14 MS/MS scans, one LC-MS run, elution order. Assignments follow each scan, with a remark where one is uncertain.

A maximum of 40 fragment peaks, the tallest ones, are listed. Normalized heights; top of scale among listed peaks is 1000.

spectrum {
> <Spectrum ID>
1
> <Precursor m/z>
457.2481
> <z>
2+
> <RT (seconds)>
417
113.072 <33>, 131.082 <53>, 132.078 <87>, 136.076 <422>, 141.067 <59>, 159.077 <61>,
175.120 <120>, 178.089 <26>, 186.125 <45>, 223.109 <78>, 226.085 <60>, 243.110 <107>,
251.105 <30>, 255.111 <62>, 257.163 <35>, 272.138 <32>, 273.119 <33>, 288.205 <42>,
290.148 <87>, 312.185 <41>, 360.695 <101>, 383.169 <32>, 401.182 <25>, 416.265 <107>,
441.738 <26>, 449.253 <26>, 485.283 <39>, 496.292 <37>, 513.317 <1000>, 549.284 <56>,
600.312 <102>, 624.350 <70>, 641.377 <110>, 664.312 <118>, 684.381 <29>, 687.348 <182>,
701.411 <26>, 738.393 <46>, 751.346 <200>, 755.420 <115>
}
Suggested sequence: GTNQPGAIR (confidence 99%)
Mods: none
Elemental formula: C37H64N14O13
Error: +4.3 ppm
Bonds covered: 6 of 8
Order not fixed by the main ion series: G1-T2, G6-A7
Peak annotations: y1 = 175.120, y2 = 288.205, y4 = 416.265, y5 = 513.317, y5(2+) = 257.163, y6 = 641.377, y7 = 755.420, b2 = 159.077, b3 = 273.119, b4 = 401.182, y5-NH3 = 496.292, y6-NH3 = 624.350, y7-NH3 = 738.393, b2-H2O = 141.067, b3-H2O = 255.111, b4-H2O = 383.169, a2 = 131.082, int NQ = 243.110

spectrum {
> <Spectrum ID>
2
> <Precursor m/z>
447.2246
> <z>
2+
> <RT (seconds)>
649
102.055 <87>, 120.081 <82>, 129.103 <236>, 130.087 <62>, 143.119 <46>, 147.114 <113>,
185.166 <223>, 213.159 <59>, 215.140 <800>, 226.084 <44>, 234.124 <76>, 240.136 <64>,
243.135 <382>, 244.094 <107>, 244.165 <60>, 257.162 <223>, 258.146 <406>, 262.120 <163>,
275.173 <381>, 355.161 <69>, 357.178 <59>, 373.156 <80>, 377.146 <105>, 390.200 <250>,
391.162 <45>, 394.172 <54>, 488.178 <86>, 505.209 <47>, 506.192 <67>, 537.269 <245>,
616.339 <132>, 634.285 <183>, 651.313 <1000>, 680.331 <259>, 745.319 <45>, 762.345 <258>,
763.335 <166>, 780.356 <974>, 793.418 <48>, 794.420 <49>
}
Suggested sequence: IENFDQK (confidence 99%)
Mods: none
Elemental formula: C39H60N10O14
Error: +6.3 ppm
Bonds covered: 6 of 6
Order not fixed by the main ion series: none
Peak annotations: y1 = 147.114, y2 = 275.173, y3 = 390.200, y4 = 537.269, y5 = 651.313, y6 = 780.356, b2 = 243.135, b3 = 357.178, y1-H2O = 129.103, y1-NH3 = 130.087, y2-H2O = 257.162, y2-NH3 = 258.146, y5-NH3 = 634.285, y6-H2O = 762.345, y6-NH3 = 763.335, a2 = 215.140, int EN-H2O = 226.084, int NF-CO = 234.124, int EN = 244.094, int NF = 262.120, int NFD = 377.146, int ENF = 391.162, int NFDQ = 505.209, int ENFD = 506.192, imm(E) = 102.055, imm(F) = 120.081

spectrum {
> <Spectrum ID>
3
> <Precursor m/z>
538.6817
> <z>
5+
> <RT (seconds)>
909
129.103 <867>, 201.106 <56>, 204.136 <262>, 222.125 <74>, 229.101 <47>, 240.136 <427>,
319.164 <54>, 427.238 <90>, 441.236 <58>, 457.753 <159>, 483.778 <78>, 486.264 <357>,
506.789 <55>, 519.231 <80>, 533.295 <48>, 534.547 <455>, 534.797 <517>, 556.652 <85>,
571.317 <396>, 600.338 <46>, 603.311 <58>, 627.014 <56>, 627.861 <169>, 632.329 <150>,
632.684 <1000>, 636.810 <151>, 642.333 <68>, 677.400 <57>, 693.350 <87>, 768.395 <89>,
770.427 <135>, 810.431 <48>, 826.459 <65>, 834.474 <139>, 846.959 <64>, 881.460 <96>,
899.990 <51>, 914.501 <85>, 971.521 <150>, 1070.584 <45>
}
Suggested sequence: HGDKVVNQPVMVIGQEKGHGQEFR (confidence 60%)
Peak annotations: y11(2+) = 636.810, y12(2+) = 693.350, b11(2+) = 603.311
Probably mixed in: EKPMKGEVIAVGPGKLAEDGK, charge 4, m/z 539.05; its peaks: y2 = 204.136, y3 = 319.164, y6 = 632.329, y10 = 971.521, y11 = 1070.584

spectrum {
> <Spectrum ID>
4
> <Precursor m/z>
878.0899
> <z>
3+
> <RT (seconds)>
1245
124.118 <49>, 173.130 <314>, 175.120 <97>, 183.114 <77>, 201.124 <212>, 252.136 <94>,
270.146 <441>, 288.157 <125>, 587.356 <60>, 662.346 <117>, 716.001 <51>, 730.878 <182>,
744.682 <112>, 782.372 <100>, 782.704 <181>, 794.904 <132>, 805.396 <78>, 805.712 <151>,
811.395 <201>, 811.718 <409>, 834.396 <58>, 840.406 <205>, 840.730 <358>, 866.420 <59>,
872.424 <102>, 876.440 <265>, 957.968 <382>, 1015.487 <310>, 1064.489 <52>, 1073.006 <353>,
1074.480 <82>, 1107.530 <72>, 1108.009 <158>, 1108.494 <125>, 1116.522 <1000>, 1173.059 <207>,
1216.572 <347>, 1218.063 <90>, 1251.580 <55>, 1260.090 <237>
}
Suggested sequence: LSSLSDDYYQHNAERHELLGER (confidence 99%)
Mods: none
Elemental formula: C112H170N34O40
Error: +6.3 ppm
Bonds covered: 13 of 21
Order not fixed by the main ion series: N12-E17, L18-E21
Peak annotations: y1 = 175.120, y5 = 587.356, y11(2+) = 662.346, y12(2+) = 730.878, y13(2+) = 794.904, y14(2+) = 876.440, y15(2+) = 957.968, y16(2+) = 1015.487, y17(2+) = 1073.006, y18(2+) = 1116.522, y19(2+) = 1173.059, y19(3+) = 782.372, y20(2+) = 1216.572, y21(2+) = 1260.090, b2 = 201.124, b3 = 288.157, y17-NH3(2+) = 1064.489, y18-NH3(2+) = 1108.009, y21-NH3(2+) = 1251.580, b2-H2O = 183.114, b3-H2O = 270.146, a2 = 173.130, p-NH3(3+) = 872.424, y19(3+) 13C = 782.704

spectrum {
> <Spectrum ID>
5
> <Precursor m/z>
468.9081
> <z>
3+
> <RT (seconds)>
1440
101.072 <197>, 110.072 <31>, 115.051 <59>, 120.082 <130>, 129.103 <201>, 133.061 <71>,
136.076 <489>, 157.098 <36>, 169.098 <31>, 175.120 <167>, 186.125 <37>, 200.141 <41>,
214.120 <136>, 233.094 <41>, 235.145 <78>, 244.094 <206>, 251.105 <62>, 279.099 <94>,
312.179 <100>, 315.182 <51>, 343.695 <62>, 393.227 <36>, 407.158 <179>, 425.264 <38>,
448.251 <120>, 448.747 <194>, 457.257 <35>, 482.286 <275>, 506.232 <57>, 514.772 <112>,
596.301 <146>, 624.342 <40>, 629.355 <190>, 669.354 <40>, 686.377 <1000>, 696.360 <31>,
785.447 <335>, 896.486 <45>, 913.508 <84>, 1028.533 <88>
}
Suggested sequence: GGVYDQVGFGLHR (confidence 99%)
Mods: none
Elemental formula: C63H93N19O18
Error: +5.6 ppm
Bonds covered: 11 of 12
Order not fixed by the main ion series: none
Peak annotations: y1 = 175.120, y2 = 312.179, y3 = 425.264, y4 = 482.286, y5 = 629.355, y5(2+) = 315.182, y6 = 686.377, y6(2+) = 343.695, y7 = 785.447, y7(2+) = 393.227, y8 = 913.508, y8(2+) = 457.257, y9 = 1028.533, y9(2+) = 514.772, y10(2+) = 596.301, b2 = 115.051, b3 = 214.120, y6-NH3 = 669.354, y8-NH3 = 896.486, y8-NH3(2+) = 448.747, a3 = 186.125, int GV-CO = 129.103, int GV = 157.098, int DQ = 244.094, int YD-CO = 251.105, int YD = 279.099, int YDQ = 407.158, imm(Q) = 101.072, imm(H) = 110.072, imm(F) = 120.082, imm(Y) = 136.076

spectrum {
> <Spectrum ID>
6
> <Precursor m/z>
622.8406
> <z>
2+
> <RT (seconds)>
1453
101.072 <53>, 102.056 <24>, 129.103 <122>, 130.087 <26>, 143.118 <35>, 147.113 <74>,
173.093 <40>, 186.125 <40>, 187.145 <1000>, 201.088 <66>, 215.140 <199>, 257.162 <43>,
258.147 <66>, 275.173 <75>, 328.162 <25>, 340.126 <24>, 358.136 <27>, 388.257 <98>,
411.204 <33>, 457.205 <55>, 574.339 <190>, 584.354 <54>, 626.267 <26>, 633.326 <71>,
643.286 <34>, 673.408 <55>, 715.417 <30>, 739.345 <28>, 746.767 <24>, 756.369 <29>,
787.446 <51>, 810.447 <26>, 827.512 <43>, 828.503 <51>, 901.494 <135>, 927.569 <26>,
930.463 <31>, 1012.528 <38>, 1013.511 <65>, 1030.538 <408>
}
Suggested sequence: TIENNVWLQK (confidence 99%)
Mods: none
Elemental formula: C56H89N15O17
Error: +8.5 ppm
Bonds covered: 8 of 9
Order not fixed by the main ion series: T1-I2
Peak annotations: y1 = 147.113, y2 = 275.173, y3 = 388.257, y4 = 574.339, y5 = 673.408, y6 = 787.446, y7 = 901.494, y8 = 1030.538, b2 = 215.140, y1-H2O = 129.103, y1-NH3 = 130.087, y2-H2O = 257.162, y2-NH3 = 258.147, y8-H2O = 1012.528, y8-NH3 = 1013.511, a2 = 187.145, int NNV = 328.162, int ENN-H2O = 340.126, int ENN = 358.136, int ENNV = 457.205, imm(Q) = 101.072, imm(E) = 102.056

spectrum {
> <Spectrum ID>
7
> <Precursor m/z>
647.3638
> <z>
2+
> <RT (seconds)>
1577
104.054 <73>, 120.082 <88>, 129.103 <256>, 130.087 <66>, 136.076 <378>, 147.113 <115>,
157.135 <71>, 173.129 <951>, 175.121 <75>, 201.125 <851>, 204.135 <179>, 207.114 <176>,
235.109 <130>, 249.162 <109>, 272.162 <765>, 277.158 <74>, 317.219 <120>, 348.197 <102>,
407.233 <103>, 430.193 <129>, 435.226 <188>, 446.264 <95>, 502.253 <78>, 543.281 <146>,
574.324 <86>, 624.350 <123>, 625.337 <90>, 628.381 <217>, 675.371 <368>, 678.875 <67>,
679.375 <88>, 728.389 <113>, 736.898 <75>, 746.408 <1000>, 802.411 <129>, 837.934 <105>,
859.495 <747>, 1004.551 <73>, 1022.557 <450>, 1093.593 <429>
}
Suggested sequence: SLAYIATQEIGK (confidence 99%)
Mods: none
Elemental formula: C58H96N14O19
Error: +11.9 ppm
Bonds covered: 10 of 11
Order not fixed by the main ion series: S1-L2
Peak annotations: y1 = 147.113, y2 = 204.135, y3 = 317.219, y4 = 446.264, y5 = 574.324, y6 = 675.371, y7 = 746.408, y8 = 859.495, y9 = 1022.557, y10 = 1093.593, b2 = 201.125, b3 = 272.162, b4 = 435.226, y1-H2O = 129.103, y1-NH3 = 130.087, y9-H2O = 1004.551, a2 = 173.129, a4 = 407.233, int AY-CO = 207.114, int AY = 235.109, int YI-CO = 249.162, int YI = 277.158, int LAY = 348.197, int ATQE = 430.193, imm(Y) = 136.076

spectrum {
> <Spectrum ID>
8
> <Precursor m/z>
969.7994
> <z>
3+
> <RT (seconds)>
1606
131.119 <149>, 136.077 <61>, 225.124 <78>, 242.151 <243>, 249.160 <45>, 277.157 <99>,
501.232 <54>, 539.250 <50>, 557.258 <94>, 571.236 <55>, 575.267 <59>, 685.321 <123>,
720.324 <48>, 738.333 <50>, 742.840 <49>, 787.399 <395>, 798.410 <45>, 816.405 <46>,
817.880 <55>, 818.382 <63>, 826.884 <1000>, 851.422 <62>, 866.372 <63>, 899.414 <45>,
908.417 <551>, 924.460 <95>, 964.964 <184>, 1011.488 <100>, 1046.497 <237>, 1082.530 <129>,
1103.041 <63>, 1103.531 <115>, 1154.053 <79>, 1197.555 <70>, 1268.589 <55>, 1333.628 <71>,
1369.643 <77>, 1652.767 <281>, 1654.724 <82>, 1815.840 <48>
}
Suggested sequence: LQSGDTTLYLYPADTADASHPEESVAR (confidence 99%)
Mods: none
Elemental formula: C125H191N33O47
Error: +6.7 ppm
Bonds covered: 15 of 26
Order not fixed by the main ion series: L1-Q2, S3-D5, P12-A13, P21-R27
Peak annotations: y7 = 787.399, y8 = 924.460, y9 = 1011.488, y10 = 1082.530, y11 = 1197.555, y12 = 1268.589, y13 = 1369.643, y13(2+) = 685.321, y14(2+) = 742.840, y16 = 1652.767, y16(2+) = 826.884, y17 = 1815.840, y17(2+) = 908.417, y18(2+) = 964.964, y19(2+) = 1046.497, y20(2+) = 1103.041, y25(2+) = 1333.628, b2 = 242.151, b5 = 501.232, b8 = 816.405, y16-H2O(2+) = 817.880, y16-NH3(2+) = 818.382, y17-H2O(2+) = 899.414, b2-NH3 = 225.124, b8-H2O = 798.410, int LY-CO = 249.160, int LY = 277.157, int PADTAD = 571.236, imm(Y) = 136.077

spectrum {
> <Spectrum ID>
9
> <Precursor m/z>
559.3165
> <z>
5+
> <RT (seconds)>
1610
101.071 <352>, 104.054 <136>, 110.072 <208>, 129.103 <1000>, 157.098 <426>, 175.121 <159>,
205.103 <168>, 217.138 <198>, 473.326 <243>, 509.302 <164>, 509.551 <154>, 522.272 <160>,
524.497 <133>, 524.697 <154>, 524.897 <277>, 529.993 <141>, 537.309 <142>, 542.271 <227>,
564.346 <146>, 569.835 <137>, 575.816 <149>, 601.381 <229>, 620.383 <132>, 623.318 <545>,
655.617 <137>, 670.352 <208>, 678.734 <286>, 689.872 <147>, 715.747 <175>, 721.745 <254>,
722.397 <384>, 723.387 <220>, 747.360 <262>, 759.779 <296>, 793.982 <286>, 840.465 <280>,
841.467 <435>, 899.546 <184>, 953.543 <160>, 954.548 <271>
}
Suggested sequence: GVQTMIEGPGHVPLHLVQGQIQGIKR (confidence 90%)
Mods: none
Elemental formula: C123H206N38O34S
Error: +6.5 ppm
Bonds covered: 9 of 25
Order not fixed by the main ion series: G1-V2, Q3-I6, G8-V12, P13-H15, L16-Q18, G19-I21, G23-K25
Peak annotations: y1 = 175.121, y4 = 473.326, y5 = 601.381, y8 = 899.546, y11(2+) = 620.383, y14(2+) = 793.982, y19(3+) = 678.734, y20(3+) = 721.745, b2 = 157.098, a2 = 129.103, imm(Q) = 101.071, imm(M) = 104.054, imm(H) = 110.072
Probably mixed in: RLAAEELGLVTSPYR, charge 3, m/z 558.98; its peaks: y4 = 522.272, y5 = 623.318, b6 = 670.352, b8 = 840.465, b9 = 953.543

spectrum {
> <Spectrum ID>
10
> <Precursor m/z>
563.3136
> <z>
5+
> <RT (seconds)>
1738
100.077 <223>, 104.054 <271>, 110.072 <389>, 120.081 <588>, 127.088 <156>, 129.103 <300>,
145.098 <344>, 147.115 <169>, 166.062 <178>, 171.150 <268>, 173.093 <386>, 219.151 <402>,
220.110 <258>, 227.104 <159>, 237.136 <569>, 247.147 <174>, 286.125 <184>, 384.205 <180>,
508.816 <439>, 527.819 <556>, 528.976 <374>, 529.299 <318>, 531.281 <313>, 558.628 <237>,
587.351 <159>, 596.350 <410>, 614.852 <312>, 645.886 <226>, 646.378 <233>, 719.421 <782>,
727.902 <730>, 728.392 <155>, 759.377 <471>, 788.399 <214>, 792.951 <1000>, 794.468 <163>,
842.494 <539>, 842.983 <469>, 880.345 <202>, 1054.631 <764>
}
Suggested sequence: ATMVKDAANQVVFFVHPAANKIEIAK (confidence 90%)
Mods: none
Elemental formula: C128H206N34O35S
Error: +7.5 ppm
Bonds covered: 9 of 25
Order not fixed by the main ion series: A1-T2, M3-A8, N9-V11, P17-A25
Peak annotations: y1 = 147.115, y10 = 1054.631, y10(2+) = 527.819, y11(2+) = 596.350, y12(2+) = 645.886, y13(2+) = 719.421, y14(2+) = 792.951, y14(3+) = 528.976, y15(2+) = 842.494, b2 = 173.093, b8 = 788.399, y1-H2O = 129.103, y11-H2O(2+) = 587.351, b3-H2O = 286.125, a2 = 145.098, int VF-CO = 219.151, int VH = 237.136, int VF = 247.147, int FVH = 384.205, imm(M) = 104.054, imm(H) = 110.072, imm(F) = 120.081

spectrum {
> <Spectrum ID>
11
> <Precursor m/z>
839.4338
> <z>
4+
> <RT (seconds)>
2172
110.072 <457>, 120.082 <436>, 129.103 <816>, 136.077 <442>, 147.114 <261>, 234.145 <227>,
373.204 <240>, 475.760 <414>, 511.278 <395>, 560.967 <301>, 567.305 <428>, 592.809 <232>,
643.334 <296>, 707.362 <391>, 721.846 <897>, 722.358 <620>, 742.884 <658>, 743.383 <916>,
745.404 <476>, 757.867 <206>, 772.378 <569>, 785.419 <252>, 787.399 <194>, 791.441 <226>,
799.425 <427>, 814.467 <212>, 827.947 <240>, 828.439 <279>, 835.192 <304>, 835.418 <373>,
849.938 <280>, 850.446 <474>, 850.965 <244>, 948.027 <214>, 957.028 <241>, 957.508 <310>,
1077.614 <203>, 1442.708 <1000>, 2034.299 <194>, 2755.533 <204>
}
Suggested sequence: KSGDLAGALHAYTQALTLTPEDENIHFNISK (confidence 90%)
Mods: none
Elemental formula: C148H232N40O49
Error: +5.0 ppm
Bonds covered: 13 of 30
Order not fixed by the main ion series: K1-H10, P20-I25, H26-I29
Peak annotations: y1 = 147.114, y2 = 234.145, y6 = 745.404, y6(2+) = 373.204, y12 = 1442.708, y12(2+) = 721.846, y13(2+) = 772.378, b10(2+) = 475.760, b11(2+) = 511.278, b12(2+) = 592.809, b13(2+) = 643.334, b14(2+) = 707.362, b15(2+) = 742.884, b16(2+) = 799.425, b17(2+) = 849.938, b19(2+) = 957.028, y1-H2O = 129.103, imm(H) = 110.072, imm(F) = 120.082, imm(Y) = 136.077, b15(2+) 13C = 743.383, b17(2+) 13C = 850.446

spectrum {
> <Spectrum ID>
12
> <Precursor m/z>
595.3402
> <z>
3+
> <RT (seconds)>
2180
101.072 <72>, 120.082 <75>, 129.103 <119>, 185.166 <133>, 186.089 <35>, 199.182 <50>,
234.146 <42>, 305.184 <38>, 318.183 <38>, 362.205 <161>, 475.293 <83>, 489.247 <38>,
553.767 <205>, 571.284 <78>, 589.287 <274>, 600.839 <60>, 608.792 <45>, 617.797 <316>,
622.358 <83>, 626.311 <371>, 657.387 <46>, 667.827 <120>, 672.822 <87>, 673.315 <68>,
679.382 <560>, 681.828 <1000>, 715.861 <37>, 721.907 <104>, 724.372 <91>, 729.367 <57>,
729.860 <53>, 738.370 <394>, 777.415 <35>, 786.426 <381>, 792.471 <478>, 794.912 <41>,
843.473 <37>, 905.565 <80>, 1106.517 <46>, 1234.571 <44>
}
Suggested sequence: VIEELSAEAIRDLVAR (confidence 90%)
Mods: none
Elemental formula: C77H134N22O26
Error: +8.3 ppm
Bonds covered: 4 of 15
Order not fixed by the main ion series: V1-I2, S6-R16
Peak annotations: y11(2+) = 600.839, y12(2+) = 657.387, y13(2+) = 721.907, y14(2+) = 786.426, y14-H2O(2+) = 777.415, a2 = 185.166
Probably mixed in: KQADGAPHTAEAGQLILGFLGASK, charge 4, m/z 595.83; its peaks: y2 = 234.146, y3 = 305.184, y4 = 362.205, b6 = 571.284, y6 = 622.358, y7 = 679.382, b11 = 1106.517

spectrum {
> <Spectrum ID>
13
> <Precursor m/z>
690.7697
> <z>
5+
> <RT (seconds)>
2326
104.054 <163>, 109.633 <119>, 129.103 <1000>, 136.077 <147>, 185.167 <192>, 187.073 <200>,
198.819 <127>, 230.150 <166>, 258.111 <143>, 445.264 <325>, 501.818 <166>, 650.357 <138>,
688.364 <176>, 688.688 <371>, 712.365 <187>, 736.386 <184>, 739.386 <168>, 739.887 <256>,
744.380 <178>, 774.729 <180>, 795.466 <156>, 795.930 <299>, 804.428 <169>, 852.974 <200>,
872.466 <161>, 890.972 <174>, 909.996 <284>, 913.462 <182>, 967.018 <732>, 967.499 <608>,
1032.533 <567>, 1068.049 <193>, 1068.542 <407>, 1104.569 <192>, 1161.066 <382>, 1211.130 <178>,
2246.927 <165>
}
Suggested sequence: KTPSKDFIIVDAAMNDLIRPSLYDSYHAIR (confidence 90%)
Mods: none
Elemental formula: C155H245N41O46S
Error: +8.9 ppm
Bonds covered: 9 of 29
Order not fixed by the main ion series: K1-T2, P3-F7, I8-V10, D11-A12, D16-L17, R19-R30
Peak annotations: y12(2+) = 739.386, y13(2+) = 795.930, y15(2+) = 909.996, y16(2+) = 967.018, y17(2+) = 1032.533, y17(3+) = 688.688, y18(2+) = 1068.049, y18(3+) = 712.365, y20(2+) = 1161.066, b2 = 230.150, b7 = 804.428, int DAA = 258.111, imm(M) = 104.054, imm(Y) = 136.077, y12(2+) 13C = 739.887, y18(2+) 13C = 1068.542

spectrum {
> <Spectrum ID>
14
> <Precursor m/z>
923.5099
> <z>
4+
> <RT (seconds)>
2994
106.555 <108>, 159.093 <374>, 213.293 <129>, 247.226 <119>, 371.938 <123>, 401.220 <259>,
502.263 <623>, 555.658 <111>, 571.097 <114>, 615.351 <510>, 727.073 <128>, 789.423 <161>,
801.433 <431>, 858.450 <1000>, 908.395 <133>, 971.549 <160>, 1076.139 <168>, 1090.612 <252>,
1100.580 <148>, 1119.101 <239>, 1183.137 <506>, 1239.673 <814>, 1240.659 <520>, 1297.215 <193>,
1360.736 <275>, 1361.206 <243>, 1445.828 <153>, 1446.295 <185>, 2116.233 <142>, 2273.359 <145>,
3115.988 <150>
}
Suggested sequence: SEKLSFAQLQELTGLHPTVVGELIELGWITPER (confidence 90%)
Mods: none
Elemental formula: C168H268N42O51
Error: +11.8 ppm
Bonds covered: 10 of 32
Order not fixed by the main ion series: S1-V20, G21-E22, P31-R33
Peak annotations: y3 = 401.220, y4 = 502.263, y5 = 615.351, y6 = 801.433, y7 = 858.450, y8 = 971.549, y9 = 1100.580, b20(3+) = 727.073, b22(2+) = 1183.137, b23(2+) = 1239.673, b25(2+) = 1360.736, imm(W) = 159.093

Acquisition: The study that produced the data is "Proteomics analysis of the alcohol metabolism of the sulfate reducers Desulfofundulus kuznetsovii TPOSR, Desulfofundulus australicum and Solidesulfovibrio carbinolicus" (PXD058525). Experimental condition: material: cells; genotype: wild type; treatment: electron donor: ethanol; dose: 20 mM; medium: sulfate basal medium with cobalt and vitamin B12; time: mid-exponential phase. Proteolysis was carried out with trypsin. How were the spectra acquired? On Orbitrap Exploris 480, using HCD.